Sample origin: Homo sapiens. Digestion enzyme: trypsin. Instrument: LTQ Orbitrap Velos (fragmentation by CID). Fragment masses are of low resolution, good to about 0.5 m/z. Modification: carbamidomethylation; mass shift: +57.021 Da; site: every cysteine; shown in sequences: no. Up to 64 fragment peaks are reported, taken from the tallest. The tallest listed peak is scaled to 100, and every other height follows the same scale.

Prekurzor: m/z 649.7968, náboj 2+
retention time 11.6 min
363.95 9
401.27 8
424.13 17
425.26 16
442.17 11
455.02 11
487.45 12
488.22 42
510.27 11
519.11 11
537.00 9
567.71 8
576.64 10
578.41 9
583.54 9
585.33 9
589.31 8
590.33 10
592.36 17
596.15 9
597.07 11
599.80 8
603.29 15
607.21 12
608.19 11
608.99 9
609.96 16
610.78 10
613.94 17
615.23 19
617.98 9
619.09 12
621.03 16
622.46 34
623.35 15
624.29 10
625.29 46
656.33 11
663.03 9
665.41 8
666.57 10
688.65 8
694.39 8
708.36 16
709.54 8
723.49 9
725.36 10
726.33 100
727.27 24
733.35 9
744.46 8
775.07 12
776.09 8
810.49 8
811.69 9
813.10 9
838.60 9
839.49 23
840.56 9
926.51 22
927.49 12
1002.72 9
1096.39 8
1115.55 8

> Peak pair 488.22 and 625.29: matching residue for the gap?
Taking the difference yields 137.07, in agreement with histidine (H), residue mass 137.06.

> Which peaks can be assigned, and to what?
y3+ +TDR(+10.01) 401.27, y4+ +S 488.22, y5+ +H 625.29, y6+ +T 726.33, y7+ +L 839.49, y8+ +S 926.51, y10++ +NE 585.33, y6-H2O+ 708.36, b4-H2O+ 442.17, b6-H2O+ 656.33, b10-H2O+ 1096.39, y6-H2O+ isotope 709.54, y6+ isotope 727.27, y7+ isotope 840.56, y8+ isotope 927.49

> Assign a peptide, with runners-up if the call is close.
- ENESLTHSTDR(+10.01)	99%

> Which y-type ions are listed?
y3, y4, y5, y6, y7, y8 and y10.

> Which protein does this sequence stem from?
Palladin (PALLD, Q8WX93), residues 1270 to 1280.

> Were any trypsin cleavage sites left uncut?
No.